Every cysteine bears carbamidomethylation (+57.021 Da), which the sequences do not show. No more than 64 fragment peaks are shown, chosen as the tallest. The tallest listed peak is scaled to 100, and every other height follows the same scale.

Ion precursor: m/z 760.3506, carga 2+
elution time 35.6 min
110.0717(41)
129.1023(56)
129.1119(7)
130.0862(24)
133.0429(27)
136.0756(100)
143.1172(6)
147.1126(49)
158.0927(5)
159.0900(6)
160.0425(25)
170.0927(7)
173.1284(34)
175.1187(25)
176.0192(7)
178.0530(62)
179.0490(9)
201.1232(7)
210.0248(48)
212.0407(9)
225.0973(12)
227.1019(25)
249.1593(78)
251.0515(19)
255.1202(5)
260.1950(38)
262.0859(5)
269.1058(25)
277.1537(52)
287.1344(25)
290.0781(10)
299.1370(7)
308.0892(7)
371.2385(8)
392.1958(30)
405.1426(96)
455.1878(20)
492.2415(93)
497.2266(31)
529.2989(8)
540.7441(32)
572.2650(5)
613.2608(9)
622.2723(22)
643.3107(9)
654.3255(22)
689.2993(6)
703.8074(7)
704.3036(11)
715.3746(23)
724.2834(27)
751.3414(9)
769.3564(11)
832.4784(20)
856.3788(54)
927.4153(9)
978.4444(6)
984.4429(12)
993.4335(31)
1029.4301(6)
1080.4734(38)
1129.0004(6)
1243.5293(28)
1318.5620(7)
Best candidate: IYYSHSDYVGGMK
Posterior probability: 0.99
Precursor mass error: +3.5 ppm | Share of listed intensity explained: 48% | Cleavages seen: 10 of 12 | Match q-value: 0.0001 | Measured neutral mass: 1518.687 Da | Order not fixed by the main ion series: G10-M12
Identified fragments: imm. H at 110.0717; y1-H2O+ at 129.1023; y1-NH3+ at 130.0862; imm. Y at 136.0756; y1+ at 147.1126; int. SH at 225.0973; a2+ at 249.1593; b2+ at 277.1537; y4+ at 392.1958; y9++ at 497.2266; y10++ at 540.7441; y11-H2O++ at 613.2608; y11++ at 622.2723; y6+ at 654.3255; y12++ at 703.8074; y12++ 13C at 704.3036; b6+ at 751.3414; y7+ at 769.3564; y8+ at 856.3788; y9+ at 993.4335; b8+ at 1029.4301; y10+ at 1080.4734; y11+ at 1243.5293

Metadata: The protease here was trypsin. MS used: Q Exactive HF.